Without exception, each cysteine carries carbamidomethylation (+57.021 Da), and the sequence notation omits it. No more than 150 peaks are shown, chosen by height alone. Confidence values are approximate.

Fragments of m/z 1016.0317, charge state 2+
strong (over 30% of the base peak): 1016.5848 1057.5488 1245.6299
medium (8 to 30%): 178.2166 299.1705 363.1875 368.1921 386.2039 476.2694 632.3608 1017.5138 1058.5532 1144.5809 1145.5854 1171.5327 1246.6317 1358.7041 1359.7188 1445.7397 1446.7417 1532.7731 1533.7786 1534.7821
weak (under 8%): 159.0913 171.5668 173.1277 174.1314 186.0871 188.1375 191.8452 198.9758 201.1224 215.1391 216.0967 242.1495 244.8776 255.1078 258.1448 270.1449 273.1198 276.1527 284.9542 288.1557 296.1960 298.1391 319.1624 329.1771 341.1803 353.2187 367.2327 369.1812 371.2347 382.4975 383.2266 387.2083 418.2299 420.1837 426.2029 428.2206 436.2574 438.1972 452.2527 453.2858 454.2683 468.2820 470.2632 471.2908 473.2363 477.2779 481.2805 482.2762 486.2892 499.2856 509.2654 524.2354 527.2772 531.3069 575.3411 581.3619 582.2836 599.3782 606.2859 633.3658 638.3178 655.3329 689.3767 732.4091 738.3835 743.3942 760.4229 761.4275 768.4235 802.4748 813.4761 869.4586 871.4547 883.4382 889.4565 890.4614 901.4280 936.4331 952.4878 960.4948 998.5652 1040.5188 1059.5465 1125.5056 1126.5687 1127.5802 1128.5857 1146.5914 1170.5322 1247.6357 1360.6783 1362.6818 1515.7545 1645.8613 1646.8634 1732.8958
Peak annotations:
276.1527  y2
363.1875  y3
476.2694  y4
575.3411  y5
632.3608  y6
760.4229  y7
889.4565  y8
960.4948  y9
1057.5488  y10
1144.5809  y11
1245.6299  y12
1358.7041  y13
1445.7397  y14
1532.7731  y15
1645.8613  y16
1732.8958  y17
299.1705  b3
386.2039  b4
499.2856  b5
258.1448  y2-H2O
743.3942  y7-NH3
871.4547  y8-H2O
1040.5188  y10-NH3
1126.5687  y11-H2O
1515.7545  y15-NH3
368.1921  b4-H2O
369.1812  b4-NH3
481.2805  b5-H2O
655.3329  b7-H2O
768.4235  b8-H2O
869.4586  b9-H2O
471.2908  a5
173.1277  internal SL-CO
186.0871  internal GQ
201.1224  internal SL
215.1391  internal LT
216.0967  internal QS
255.1078  internal GQS-H2O
270.1449  internal SLS-H2O
273.1198  internal GQS
288.1557  internal SLS
298.1391  internal PAE
582.2836  internal PAEQGV
387.2083  b4 iso1
633.3658  y6 iso1
761.4275  y7 iso1
890.4614  y8 iso1
1058.5532  y10 iso1
1127.5802  y11-H2O iso1
1128.5857  y11-H2O iso2
1145.5854  y11 iso1
1146.5914  y11 iso2
1246.6317  y12 iso1
1247.6357  y12 iso2
1359.7188  y13 iso1
1446.7417  y14 iso1
1533.7786  y15 iso1
1534.7821  y15 iso2
Assignment: IGQSLSSLTSPAEQGVLSEK
Assignment confidence: secure
Precursor mass error: -2.1 ppm; Precursor neutral mass: 2030.049 Da; Residues the ladder does not order: I1-Q3, E19-K20

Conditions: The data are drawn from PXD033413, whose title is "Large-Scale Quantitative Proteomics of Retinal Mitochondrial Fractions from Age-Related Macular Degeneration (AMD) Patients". The analysed material came from Homo sapiens. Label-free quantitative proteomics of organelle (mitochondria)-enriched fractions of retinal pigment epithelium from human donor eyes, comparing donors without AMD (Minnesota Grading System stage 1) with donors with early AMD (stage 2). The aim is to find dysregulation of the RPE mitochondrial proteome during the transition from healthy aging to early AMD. Experimental condition: material: retinal pigment epithelium, organelle-enriched fraction; clinical group: early AMD (Minnesota Grading System stage 2). The protein sample was treated with trypsin for digestion. The instrument was Orbitrap Fusion Lumos.